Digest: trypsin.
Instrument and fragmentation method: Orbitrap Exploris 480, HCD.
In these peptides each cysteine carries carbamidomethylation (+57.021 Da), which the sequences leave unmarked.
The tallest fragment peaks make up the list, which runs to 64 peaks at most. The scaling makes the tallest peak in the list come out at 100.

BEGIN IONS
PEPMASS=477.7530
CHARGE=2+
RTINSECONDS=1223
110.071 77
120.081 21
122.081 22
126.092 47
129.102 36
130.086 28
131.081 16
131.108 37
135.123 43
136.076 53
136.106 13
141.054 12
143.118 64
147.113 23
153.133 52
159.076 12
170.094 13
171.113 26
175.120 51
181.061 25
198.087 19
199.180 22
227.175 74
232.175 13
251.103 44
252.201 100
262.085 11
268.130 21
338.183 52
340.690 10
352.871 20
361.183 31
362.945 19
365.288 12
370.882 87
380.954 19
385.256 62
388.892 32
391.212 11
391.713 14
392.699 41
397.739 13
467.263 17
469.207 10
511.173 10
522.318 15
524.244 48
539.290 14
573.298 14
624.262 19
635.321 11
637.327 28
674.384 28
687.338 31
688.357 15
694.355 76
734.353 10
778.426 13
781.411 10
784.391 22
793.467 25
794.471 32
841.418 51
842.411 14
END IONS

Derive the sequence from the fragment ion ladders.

From precursor m/z 477.7530 and charge 2+, the neutral mass comes to 953.491 Da.

The y series is read from the C-terminus and starts from water plus a proton (19.018):
y1 153.133: +134.115 = K(+6.02)
y? 573.298: +420.165 = unidentified residues
y? 687.338: +114.040 = N
y? 784.391: +97.053 = P
y? 841.418: +57.027 = G
From the final y ion to the full peptide (MH+): 113.08 = L/I

Combined: LGPN[420.165]K(+6.02). These steps give only the mass of each gap. Any L could be I.

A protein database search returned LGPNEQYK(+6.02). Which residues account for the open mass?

420.165: EQY, 420.164 by calculation
Peptide mass: 953.491 Da (calculated).

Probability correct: 99%
Identified fragments:
135.12  y1-H2O
136.08  imm. Y
136.11  y1-NH3
143.12  a2
153.13  y1
171.11  b2
392.70  y6^2
573.30  y4
687.34  y5
784.39  y6
841.42  y7